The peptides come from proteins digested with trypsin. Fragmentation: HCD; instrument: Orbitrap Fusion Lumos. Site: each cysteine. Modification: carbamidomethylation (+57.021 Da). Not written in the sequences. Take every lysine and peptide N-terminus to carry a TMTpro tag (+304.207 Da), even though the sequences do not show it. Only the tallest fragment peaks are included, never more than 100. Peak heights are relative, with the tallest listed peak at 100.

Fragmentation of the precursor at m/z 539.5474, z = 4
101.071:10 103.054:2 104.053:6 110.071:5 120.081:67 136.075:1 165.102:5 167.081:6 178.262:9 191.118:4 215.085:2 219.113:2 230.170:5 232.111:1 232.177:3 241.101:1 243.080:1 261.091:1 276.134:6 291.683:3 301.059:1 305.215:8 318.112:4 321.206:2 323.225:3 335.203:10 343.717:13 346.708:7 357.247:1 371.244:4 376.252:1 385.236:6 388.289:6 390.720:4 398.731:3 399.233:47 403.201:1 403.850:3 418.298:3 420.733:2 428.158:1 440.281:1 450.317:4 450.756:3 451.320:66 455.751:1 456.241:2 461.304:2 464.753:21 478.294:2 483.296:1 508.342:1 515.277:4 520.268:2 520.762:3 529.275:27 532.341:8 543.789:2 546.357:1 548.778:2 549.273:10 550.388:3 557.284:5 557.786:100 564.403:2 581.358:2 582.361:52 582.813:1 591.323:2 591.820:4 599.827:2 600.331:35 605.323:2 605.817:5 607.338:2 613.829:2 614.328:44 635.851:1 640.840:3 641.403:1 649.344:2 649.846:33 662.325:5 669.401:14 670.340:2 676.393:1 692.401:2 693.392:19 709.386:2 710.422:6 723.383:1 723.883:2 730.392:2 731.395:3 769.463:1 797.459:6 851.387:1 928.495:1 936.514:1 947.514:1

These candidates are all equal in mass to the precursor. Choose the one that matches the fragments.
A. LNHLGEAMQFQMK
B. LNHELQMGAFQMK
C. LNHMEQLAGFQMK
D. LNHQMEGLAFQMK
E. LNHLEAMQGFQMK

Answer: D

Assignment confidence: firm, 99%
Fragment matches:
mz,ion
101.071,immonium Q
104.053,immonium M
110.071,immonium H
120.081,immonium F
191.118,int(AF-CO)
219.113,int(AF)
243.080,int(ME-H2O)
261.091,int(ME)
276.134,int(FQ)
291.683,y2++
305.215,cleaved tag
318.112,int(MEG)
335.203,b3++
390.720,b4-NH3++
399.233,b4++
418.298,b1
420.733,y4-NH3++
451.320,y1
455.751,b5-H2O++
456.241,b5-NH3++
464.753,b5++
520.268,b6-H2O++
520.762,b6-NH3++
529.275,b6++
532.341,b2
548.778,b7-H2O++
549.273,b7-NH3++
557.786,b7++
582.361,y2
605.323,b8-H2O++
605.817,b8-NH3++
614.328,b8++
640.840,b9-H2O++
641.403,a3
649.846,b9++
669.401,b3
693.392,y3-NH3
710.422,y3
723.383,b10++
723.883,b10++ 13C
769.463,a4
797.459,b4
928.495,b5